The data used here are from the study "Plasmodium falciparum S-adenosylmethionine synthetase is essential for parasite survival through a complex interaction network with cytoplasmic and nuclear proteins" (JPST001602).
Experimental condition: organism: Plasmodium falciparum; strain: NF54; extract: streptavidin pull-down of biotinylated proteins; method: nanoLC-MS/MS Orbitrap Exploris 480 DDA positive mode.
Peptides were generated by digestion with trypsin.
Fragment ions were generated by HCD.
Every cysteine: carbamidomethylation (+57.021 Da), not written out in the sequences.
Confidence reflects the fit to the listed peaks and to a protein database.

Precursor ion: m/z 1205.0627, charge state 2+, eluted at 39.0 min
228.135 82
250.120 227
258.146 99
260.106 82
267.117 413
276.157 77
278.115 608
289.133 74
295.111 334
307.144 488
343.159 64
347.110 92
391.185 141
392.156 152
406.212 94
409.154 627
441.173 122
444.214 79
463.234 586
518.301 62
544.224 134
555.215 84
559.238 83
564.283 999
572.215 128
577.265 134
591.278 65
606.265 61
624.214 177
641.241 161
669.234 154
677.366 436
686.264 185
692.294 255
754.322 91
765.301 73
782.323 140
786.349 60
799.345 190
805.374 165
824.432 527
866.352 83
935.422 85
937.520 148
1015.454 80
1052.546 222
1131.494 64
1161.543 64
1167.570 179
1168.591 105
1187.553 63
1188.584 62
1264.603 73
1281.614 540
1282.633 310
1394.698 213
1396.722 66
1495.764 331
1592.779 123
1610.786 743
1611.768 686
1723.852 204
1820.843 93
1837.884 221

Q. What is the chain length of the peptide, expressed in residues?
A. 20 residues in total.

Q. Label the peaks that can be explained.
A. 307.144 is y2 +CK, 406.212 is y3 +V, 463.234 is y4 +G, 564.283 is y5 +T, 677.366 is y6 +I, 824.432 is y7 +F, 937.520 is y8 +I, 1052.546 is y9 +D, 1167.570 is y10 +D, 1281.614 is y11 +N, 1394.698 is y12 +L, 1610.786 is y14 +DT, 1723.852 is y15 +I, 1837.884 is y16 +N, 295.111 is b2 +MY, 409.154 is b3 +N, 572.215 is b4 +Y, 686.264 is b5 +N, 799.345 is b6 +I, 289.133 is y2-H2O, 1592.779 is y14-H2O, 669.234 is b5-NH3, 782.323 is b6-NH3, 267.117 is a2, 544.224 is a4, 228.135 is NI internal, 250.120 is YN-CO internal, 258.146 is TGV internal, 260.106 is VC internal, 278.115 is YN internal, 343.159 is NID internal, 392.156 is NYN internal

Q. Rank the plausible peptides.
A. MYNYNIDTLNDDIFITGVCK
Reliability: 99%

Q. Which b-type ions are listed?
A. b2, b3, b4, b5 and b6.

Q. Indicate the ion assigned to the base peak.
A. At m/z 564.283: y5, corresponding to the last 5 residues (TGVCK), charge 1+.

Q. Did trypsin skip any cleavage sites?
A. No site was missed.